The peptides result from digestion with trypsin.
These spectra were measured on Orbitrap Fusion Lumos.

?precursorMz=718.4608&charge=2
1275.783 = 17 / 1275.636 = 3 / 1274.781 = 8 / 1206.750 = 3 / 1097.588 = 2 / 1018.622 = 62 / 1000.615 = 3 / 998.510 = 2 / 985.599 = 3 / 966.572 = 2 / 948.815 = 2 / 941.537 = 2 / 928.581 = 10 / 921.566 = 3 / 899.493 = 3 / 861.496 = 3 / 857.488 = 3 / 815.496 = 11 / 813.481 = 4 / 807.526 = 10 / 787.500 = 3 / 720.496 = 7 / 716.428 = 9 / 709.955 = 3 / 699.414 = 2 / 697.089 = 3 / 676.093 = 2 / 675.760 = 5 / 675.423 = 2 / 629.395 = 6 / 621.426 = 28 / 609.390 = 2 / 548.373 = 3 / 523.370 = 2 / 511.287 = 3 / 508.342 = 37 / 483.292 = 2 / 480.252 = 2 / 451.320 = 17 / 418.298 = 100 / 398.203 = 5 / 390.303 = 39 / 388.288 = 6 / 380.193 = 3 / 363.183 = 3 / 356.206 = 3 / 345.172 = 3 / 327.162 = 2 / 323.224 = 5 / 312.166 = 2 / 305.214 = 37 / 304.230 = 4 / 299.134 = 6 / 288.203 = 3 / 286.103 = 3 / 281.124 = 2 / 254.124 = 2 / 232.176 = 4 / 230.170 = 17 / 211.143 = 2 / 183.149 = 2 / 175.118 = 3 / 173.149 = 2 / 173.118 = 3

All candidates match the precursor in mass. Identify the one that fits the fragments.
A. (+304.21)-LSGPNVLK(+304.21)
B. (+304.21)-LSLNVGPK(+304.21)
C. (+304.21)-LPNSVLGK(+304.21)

C
Matched b and y ions: 4 for A, 5 for B and 13 for C.

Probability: 99%
Ions assigned:
* 451.320 = y1
* 508.342 = y2
* 621.426 = y3
* 720.496 = y4
* 807.526 = y5
* 921.566 = y6
* 1018.622 = y7
* 418.298 = b1
* 629.395 = b3
* 716.428 = b4
* 815.496 = b5
* 928.581 = b6
* 985.599 = b7
* 1000.615 = y7-H2O
* 390.303 = a1
* 787.500 = a5
* 281.124 = internal PNS-H2O
* 299.134 = internal PNS
* 398.203 = internal PNSV
* 511.287 = internal PNSVL
* 305.214 = intact tag